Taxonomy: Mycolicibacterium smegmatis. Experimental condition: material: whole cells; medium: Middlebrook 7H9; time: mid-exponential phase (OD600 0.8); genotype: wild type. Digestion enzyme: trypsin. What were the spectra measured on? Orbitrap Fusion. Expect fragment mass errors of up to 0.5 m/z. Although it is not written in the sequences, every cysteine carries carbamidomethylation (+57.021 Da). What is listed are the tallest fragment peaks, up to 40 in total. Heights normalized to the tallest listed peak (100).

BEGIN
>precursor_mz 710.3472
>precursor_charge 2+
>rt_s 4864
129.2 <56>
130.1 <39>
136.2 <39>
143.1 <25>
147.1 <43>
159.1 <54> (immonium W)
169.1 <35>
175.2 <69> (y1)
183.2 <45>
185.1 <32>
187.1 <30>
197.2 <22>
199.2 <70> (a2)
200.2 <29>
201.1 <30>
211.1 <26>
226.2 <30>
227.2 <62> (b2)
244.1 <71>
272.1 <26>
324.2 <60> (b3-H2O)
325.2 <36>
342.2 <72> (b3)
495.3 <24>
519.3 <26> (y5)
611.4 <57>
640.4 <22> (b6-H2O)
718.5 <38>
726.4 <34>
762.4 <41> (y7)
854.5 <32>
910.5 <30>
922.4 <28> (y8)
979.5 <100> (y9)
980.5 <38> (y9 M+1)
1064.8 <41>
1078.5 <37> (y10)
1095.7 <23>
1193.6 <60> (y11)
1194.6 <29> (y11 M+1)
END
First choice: LLDVGCGWGGMVR [0.99]
Modified residues: only the fixed ones; Theoretical neutral mass: 1418.6799 Da; Precursor error: -0.0 ppm; Share of listed intensity explained: 46%; Backbone bonds with an ion: 7 of 12; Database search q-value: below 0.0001; Taxon: Mycolicibacterium smegmatis; Observed mass: 1418.680 Da; Order taken from the database: G7-W8, G9-V12